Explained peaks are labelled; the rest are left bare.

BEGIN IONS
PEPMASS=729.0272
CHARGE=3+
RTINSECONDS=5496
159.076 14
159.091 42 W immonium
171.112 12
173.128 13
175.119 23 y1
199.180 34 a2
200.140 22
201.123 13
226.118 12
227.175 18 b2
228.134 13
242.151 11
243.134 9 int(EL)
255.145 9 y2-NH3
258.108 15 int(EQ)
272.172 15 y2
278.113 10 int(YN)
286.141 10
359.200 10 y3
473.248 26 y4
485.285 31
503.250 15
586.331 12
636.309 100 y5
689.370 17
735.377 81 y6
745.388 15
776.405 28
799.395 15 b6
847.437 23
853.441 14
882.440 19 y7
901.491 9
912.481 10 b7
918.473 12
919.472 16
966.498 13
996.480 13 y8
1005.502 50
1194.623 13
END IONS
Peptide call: LLWEQELYNNFVYNSPR (99%)
Elemental formula: C102H145N25O29
Calculated monoisotopic mass: 2184.0640 Da
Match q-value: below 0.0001
Protein: Actin nucleation-promoting factor WASL (WASL, O00401)
Precursor neutral mass: 2184.060 Da
Order not shown by the fragments: W3-E6, Y8-N9

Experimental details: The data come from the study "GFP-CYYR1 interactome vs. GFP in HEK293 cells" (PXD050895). Source species: Homo sapiens. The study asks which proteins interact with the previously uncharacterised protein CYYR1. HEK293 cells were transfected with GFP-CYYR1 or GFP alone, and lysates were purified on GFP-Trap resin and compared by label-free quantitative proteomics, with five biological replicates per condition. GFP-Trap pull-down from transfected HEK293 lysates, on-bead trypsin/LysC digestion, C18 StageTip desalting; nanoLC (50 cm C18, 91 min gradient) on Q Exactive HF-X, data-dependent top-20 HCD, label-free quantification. Experimental condition: strain: HEK293; material: cell lysate; extract: GFP-Trap affinity pull-down. The proteins underwent trypsin digestion. Recorded with HCD fragmentation (instrument: Q Exactive HF-X).